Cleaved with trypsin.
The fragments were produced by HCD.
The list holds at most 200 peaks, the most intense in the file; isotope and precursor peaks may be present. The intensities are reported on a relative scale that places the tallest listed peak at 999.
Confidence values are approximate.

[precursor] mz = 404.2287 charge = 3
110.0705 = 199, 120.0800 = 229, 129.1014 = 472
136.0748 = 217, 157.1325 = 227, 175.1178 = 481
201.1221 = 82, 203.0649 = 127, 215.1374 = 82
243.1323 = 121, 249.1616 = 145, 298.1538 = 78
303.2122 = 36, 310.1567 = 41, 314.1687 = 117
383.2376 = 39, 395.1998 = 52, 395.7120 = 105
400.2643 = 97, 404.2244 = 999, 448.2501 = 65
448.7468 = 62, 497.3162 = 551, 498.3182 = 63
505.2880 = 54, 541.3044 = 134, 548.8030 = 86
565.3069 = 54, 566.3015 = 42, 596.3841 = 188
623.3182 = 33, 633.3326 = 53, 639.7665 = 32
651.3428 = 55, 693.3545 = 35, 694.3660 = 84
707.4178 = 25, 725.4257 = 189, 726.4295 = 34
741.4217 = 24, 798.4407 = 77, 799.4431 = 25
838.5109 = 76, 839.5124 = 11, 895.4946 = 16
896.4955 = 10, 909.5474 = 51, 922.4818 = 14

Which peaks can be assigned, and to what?
175.1178  y1 +R
303.2122  y2 +K
400.2643  y3 +P
497.3162  y4 +P
249.1616  y4++
596.3841  y5 +V
725.4257  y6 +E
838.5109  y7 +L
909.5474  y8 +A
203.0649  b2 +SD
383.2376  y3-NH3
707.4178  y6-H2O
215.1374  LE-CO internal
243.1323  LE internal
314.1687  ALE internal
498.3182  y4 iso1
726.4295  y6 iso1
839.5124  y7 iso1

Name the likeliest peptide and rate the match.
SDVALEVPPKR - 0.99

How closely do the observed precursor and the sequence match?
We calculate m/z 404.2312, so the error is -6.2 ppm.

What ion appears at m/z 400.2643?
m/z 400.2643, ion y3, the last 3 residues (PKR), charge 1+.